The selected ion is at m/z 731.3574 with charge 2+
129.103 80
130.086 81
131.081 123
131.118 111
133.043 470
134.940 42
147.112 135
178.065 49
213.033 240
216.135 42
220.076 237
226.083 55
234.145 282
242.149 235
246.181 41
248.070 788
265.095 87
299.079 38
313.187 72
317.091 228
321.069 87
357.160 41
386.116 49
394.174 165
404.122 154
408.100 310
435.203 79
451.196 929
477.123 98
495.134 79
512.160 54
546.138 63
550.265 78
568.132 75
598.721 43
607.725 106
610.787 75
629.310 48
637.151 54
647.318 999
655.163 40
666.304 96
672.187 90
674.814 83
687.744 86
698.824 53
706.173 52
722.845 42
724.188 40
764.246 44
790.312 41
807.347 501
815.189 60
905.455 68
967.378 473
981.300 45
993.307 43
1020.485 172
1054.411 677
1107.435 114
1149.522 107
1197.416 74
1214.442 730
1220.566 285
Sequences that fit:
1) LQAEN[+0.9840]DASKEEVK 90%
Modified residues: deamidation on N5
Theoretical neutral mass: 1460.6995 Da
Mass error: +0.5 ppm
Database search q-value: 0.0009
From protein: Kinesin-1 heavy chain (Kif5b, Q61768)
Protein's organism: Mus musculus
Neutral mass: 1460.700 Da
Stretches of unproven order: D6-E11
Peak identities:
129.103 80 y1-H2O
130.086 81 y1-NH3
131.081 123 none
131.118 111 none
133.043 470 none
134.940 42 none
147.112 135 y1
178.065 49 none
213.033 240 none
216.135 42 none
220.076 237 none
226.083 55 none
234.145 282 none
242.149 235 b2
246.181 41 y2
248.070 788 none
265.095 87 none
299.079 38 none
313.187 72 b3
317.091 228 none
321.069 87 none
357.160 41 none
386.116 49 none
394.174 165 none
404.122 154 none
408.100 310 none
435.203 79 none
451.196 929 none
477.123 98 none
495.134 79 none
512.160 54 none
546.138 63 none
550.265 78 none
568.132 75 none
598.721 43 none
607.725 106 none
610.787 75 y11²⁺
629.310 48 none
637.151 54 none
647.318 999 none
655.163 40 none
666.304 96 y12-NH3²⁺
672.187 90 none
674.814 83 y12²⁺
687.744 86 none
698.824 53 none
706.173 52 none
722.845 42 parent-NH3²⁺
724.188 40 none
764.246 44 none
790.312 41 none
807.347 501 none
815.189 60 none
905.455 68 y8
967.378 473 none
981.300 45 none
993.307 43 none
1020.485 172 y9
1054.411 677 none
1107.435 114 none
1149.522 107 y10
1197.416 74 none
1214.442 730 none
1220.566 285 y11

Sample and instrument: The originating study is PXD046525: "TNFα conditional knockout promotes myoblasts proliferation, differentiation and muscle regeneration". Species of origin: Mus musculus. Conditions of this sample: material: primary myoblasts; genotype: floxed control (Tnf flox); time: 2 days differentiation; extract: cytoplasmic protein fraction. Cleaved with trypsin. The mass spectrometer used was Orbitrap Exploris 480, with HCD as the fragmentation method.